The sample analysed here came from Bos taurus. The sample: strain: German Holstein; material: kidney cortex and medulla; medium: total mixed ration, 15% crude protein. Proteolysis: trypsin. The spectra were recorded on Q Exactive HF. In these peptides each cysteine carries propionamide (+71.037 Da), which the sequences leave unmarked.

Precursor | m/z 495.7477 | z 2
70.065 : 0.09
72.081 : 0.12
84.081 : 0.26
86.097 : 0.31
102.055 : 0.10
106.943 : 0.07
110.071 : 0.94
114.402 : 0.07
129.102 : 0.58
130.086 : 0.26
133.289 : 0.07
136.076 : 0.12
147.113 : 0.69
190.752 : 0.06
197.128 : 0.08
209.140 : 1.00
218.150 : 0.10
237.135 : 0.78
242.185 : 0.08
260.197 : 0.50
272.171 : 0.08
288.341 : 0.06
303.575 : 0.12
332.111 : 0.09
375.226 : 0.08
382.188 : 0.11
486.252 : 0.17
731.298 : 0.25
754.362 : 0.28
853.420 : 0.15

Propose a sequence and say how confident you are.
1. HVYSEDLK (confidence 99%)

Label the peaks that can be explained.
immonium V 72.081, immonium K-NH3 84.081, immonium L/I 86.097, immonium E 102.055, immonium H 110.071, y1-H2O 129.102, y1-NH3 130.086, immonium Y 136.076, y1 147.113, a2 209.140, b2 237.135, y2-H2O 242.185, y2 260.197, SED internal 332.111, y3 375.226, b3-H2O 382.188, y4-H2O 486.252, b6 731.298, y6 754.362, y7 853.420

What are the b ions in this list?
b2 and b6.

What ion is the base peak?
Peak at m/z 209.140, assigned a2: the first 2 residues (HV), charge 1+, minus CO.

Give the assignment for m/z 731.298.
The signal at m/z 731.298 corresponds to b6, namely the first 6 residues (HVYSED), charge 1+.